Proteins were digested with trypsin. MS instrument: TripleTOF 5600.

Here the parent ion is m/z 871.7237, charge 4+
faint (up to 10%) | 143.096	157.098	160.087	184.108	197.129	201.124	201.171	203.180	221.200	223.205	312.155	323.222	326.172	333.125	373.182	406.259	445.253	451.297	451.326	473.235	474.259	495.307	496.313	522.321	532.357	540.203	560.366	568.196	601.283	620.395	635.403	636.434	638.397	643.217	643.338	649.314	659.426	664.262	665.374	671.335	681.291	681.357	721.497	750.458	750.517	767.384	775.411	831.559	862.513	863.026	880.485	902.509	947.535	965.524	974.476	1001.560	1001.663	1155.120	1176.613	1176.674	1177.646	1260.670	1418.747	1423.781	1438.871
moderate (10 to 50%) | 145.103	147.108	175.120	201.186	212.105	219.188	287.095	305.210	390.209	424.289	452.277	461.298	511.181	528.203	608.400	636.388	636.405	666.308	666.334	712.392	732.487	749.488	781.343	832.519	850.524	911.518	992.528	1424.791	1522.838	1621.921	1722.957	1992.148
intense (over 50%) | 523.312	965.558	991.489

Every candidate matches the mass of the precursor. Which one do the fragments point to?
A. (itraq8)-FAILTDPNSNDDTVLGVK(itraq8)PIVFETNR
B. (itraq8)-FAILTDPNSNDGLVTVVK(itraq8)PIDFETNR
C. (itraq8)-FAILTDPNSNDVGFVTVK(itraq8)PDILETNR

B fits best.

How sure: 0.99
Assigned peaks: 991.489 -> y8, 523.312 -> b2, 965.558 -> b6, 636.405 -> b3, 666.308 -> y5, 1722.957 -> y12, 850.524 -> b5, 749.488 -> b4, 608.400 -> a3, 305.210 -> cleaved tag, 1992.148 -> y15, 1522.838 -> y10, 452.277 -> b1, 781.343 -> y6, 732.487 -> internal-TVVK(itraq8), 175.120 -> y1, 528.203 -> internal-PNSND, 832.519 -> b5-H2O, 424.289 -> a1, 911.518 -> y13++, 712.392 -> y9++, 1621.921 -> y11, 390.209 -> y3, 287.095 -> internal-NDG, 974.476 -> y8-NH3, 1176.674 -> b8, 373.182 -> y3-NH3, 201.124 -> internal-VT, 947.535 -> b6-H2O, 1423.781 -> y9, 902.509 -> y13-H2O++, 326.172 -> internal-PID, 473.235 -> internal-PIDF